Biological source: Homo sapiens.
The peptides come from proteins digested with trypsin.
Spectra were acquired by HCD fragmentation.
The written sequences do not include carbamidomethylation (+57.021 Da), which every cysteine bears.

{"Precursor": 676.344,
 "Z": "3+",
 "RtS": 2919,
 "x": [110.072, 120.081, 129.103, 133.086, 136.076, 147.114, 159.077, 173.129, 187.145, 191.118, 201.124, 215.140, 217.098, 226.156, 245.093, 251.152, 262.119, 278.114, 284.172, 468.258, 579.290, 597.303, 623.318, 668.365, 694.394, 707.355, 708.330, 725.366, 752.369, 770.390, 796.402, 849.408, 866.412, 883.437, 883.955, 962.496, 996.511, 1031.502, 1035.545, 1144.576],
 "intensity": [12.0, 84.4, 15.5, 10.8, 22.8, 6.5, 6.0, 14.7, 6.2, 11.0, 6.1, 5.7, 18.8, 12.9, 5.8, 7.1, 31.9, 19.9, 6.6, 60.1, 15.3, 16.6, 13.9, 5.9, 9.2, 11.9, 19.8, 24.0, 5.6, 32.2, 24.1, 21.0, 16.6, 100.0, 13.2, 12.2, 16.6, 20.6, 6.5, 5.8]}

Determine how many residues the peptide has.
17 residues.

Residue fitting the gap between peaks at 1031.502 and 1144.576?
The observed gap, 113.074, agrees with the residue mass of leucine or isoleucine (L/I), 113.084.

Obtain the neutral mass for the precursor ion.
2026.010 Da, the result of (m/z minus 1.00728) times 3.

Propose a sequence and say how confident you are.
FNPKFYSFLSAQEPSHK, probability 99%

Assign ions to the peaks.
147.114 is y1 | 284.172 is y2 | 468.258 is y4 | 597.303 is y5 | 725.366 is y6 | 796.402 is y7 | 883.437 is y8 | 996.511 is y9 | 262.119 is b2 | 1031.502 is b8 | 1144.576 is b9 | 129.103 is y1-H2O | 579.290 is y5-H2O | 707.355 is y6-H2O | 708.330 is y6-NH3 | 245.093 is b2-NH3 | 866.412 is b7-H2O | 159.077 is int SA | 173.129 is int LS-CO | 201.124 is int LS | 226.156 is int PK | 623.318 is int PKFYS | 770.390 is int PKFYSF | 110.072 is imm. H | 120.081 is imm. F | 136.076 is imm. Y